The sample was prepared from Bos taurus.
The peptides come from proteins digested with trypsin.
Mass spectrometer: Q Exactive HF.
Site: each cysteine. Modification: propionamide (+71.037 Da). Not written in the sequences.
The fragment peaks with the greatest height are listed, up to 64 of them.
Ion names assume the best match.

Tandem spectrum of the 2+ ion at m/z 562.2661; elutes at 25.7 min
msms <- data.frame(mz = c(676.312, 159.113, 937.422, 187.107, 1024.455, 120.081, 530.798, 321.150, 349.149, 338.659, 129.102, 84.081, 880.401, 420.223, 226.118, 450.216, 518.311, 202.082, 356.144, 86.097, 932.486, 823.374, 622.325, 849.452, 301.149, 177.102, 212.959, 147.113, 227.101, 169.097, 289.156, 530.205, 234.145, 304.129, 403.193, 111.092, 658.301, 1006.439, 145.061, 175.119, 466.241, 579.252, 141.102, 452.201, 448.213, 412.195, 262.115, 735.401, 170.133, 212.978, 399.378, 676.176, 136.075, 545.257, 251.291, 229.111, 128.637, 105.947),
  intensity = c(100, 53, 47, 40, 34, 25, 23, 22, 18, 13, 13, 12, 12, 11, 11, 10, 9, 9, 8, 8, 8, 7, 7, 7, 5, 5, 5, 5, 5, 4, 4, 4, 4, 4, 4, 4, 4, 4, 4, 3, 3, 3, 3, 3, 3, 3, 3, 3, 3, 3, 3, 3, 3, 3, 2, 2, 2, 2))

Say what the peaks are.
147.113 -> y1 +K | 234.145 -> y2 +S | 450.216 -> y4 +ES | 579.252 -> y5 +E | 676.312 -> y6 +P | 338.659 -> y6(2+) | 823.374 -> y7 +F | 412.195 -> y7(2+) | 880.401 -> y8 +G | 937.422 -> y9 +G | 1024.455 -> y10 +S | 187.107 -> b2 +VS | 301.149 -> b4 +GG | 448.213 -> b5 +F | 129.102 -> y1-H2O | 658.301 -> y6-H2O | 403.193 -> y7-H2O(2+) | 1006.439 -> y10-H2O | 169.097 -> b2-H2O | 226.118 -> b3-H2O | 159.113 -> a2 | 420.223 -> a5 | 145.061 -> int. SG | 202.082 -> int. SGG | 227.101 -> int. PE | 262.115 -> int. GGF | 349.149 -> int. SGGF | 356.144 -> int. PEE | 530.205 -> int. PEESS | 84.081 -> K-NH3 immonium | 120.081 -> F immonium

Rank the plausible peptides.
VSGGFPEESSK, probability 0.99

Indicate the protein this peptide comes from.
Syntaxin-7 (STX7, Q3ZBT5), residues 128 to 138.

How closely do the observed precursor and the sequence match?
The computed m/z is 562.2669; the error is therefore -1.5 ppm.

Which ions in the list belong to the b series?
b2, b4 and b5.